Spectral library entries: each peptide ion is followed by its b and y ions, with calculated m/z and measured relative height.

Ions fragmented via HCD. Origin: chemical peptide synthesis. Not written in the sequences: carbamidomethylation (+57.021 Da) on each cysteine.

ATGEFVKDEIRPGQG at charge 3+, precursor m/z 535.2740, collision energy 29
173.092 = 24 [b2]
230.114 = 6 [b3]
358.172 = 9 [y4]
359.156 = 2 [b4]
500.265 = 14 [y9²⁺]
514.273 = 8 [y5]
549.799 = 8 [y10²⁺]
623.333 = 18 [y11²⁺]
623.825 = 12 [b11²⁺]
627.357 = 8 [y6]
687.854 = 7 [y12²⁺]
700.862 = 2 [b13²⁺]
716.365 = 100 [y13²⁺]
756.400 = 5 [y7]
764.891 = 3 [b14²⁺]
766.889 = 29 [y14²⁺]
871.427 = 15 [y8]
999.522 = 10 [y9]
1098.590 = 2 [y10]

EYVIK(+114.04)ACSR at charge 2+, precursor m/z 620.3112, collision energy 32
175.119 = 5 [y1]
262.151 = 6 [y2]
293.113 = 46 [b2]
368.182 = 10 [y5²⁺]
392.182 = 16 [b3]
422.182 = 17 [y3]
424.724 = 26 [y6²⁺]
474.258 = 7 [y7²⁺]
493.219 = 67 [y4]
555.790 = 2 [y8²⁺]
735.357 = 100 [y5]
848.441 = 89 [y6]
947.509 = 46 [y7]
1110.572 = 1 [y8]

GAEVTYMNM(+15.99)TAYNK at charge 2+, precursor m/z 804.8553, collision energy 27
129.066 = 36 [b2]
147.113 = 11 [y1]
258.108 = 79 [b3]
261.156 = 25 [y2]
357.177 = 17 [b4]
424.219 = 24 [y3]
458.225 = 16 [b5]
495.256 = 11 [y4]
576.247 = 12 [y9²⁺]
596.304 = 16 [y5]
743.339 = 13 [y6]
857.382 = 38 [y7]
988.423 = 58 [y8]
1151.486 = 69 [y9]
1252.534 = 100 [y10]
1351.602 = 16 [y11]

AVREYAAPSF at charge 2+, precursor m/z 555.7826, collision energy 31
166.086 = 13 [y1]
253.118 = 11 [y2]
327.214 = 2 [b3]
345.682 = 1 [b6²⁺]
350.171 = 43 [y3]
421.208 = 4 [y4]
429.727 = 3 [b8²⁺]
456.257 = 1 [b4]
619.320 = 3 [b5]
690.357 = 18 [b6]
761.394 = 100 [b7]
940.452 = 1 [y8]
945.479 = 9 [b9]

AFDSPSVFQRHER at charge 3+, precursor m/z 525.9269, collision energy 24
219.113 = 13 [b2]
334.140 = 5 [b3]
421.172 = 2 [b4]
529.778 = 1 [y8²⁺]
578.305 = 24 [y9²⁺]
621.821 = 29 [y10²⁺]
679.334 = 100 [y11²⁺]
752.868 = 6 [y12²⁺]